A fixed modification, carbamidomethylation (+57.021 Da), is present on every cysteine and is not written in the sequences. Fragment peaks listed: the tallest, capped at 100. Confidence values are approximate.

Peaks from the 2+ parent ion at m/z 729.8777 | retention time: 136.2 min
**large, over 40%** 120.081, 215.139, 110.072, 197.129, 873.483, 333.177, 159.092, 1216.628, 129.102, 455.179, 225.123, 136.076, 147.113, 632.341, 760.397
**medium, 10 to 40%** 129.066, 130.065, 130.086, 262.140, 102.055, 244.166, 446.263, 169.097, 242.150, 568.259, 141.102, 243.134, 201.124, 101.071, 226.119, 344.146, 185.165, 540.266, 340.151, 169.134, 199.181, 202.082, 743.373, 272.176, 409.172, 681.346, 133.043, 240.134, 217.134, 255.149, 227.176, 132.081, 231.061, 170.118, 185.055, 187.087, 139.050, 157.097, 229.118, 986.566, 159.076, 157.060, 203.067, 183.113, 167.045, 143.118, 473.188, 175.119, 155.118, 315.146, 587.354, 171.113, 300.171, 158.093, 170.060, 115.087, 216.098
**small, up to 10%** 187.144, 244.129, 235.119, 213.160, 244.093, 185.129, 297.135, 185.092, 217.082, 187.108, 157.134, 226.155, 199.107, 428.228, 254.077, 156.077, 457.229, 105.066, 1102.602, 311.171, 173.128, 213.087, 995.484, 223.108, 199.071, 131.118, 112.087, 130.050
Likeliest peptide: EIDDLLQWIADK
Estimated probability: 99%
Modified residues: none
Precursor error: +0.4 ppm
Cleavages seen: 9 of 11
Precursor neutral mass: 1457.741 Da
Order not fixed by the main ion series: E1-I2
Assignments: 101.071 is Imm-Q | 102.055 is a1 | 129.102 is y1-H2O | 130.086 is y1-NH3 | 147.113 is y1 | 159.092 is Imm-W | 215.139 is a2 | 225.123 is b2-H2O | 243.134 is b2 | 244.129 is y2-H2O | 262.140 is y2 | 333.177 is y3 | 340.151 is b3-H2O | 344.146 is internal IDD | 428.228 is internal LQW | 446.263 is y4 | 455.179 is b4-H2O | 457.229 is internal IDDL | 473.188 is b4 | 568.259 is b5-H2O | 632.341 is y5 | 681.346 is b6-H2O | 743.373 is y6-NH3 | 760.397 is y6 | 873.483 is y7 | 986.566 is y8 | 995.484 is b8-H2O | 1216.628 is y10

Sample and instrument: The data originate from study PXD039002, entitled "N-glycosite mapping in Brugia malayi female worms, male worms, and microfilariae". The sample under study is from Brugia malayi. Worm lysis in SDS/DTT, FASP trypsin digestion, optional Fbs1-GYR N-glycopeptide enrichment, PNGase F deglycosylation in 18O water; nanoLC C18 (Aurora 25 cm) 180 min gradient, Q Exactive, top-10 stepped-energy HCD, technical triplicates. The sample: material: microfilariae; time: microfilariae; treatment: PNGase F deglycosylation in 18O water; extract: total tryptic peptides (no enrichment). Digestion enzyme: trypsin. Run on Q Exactive, fragmented with HCD.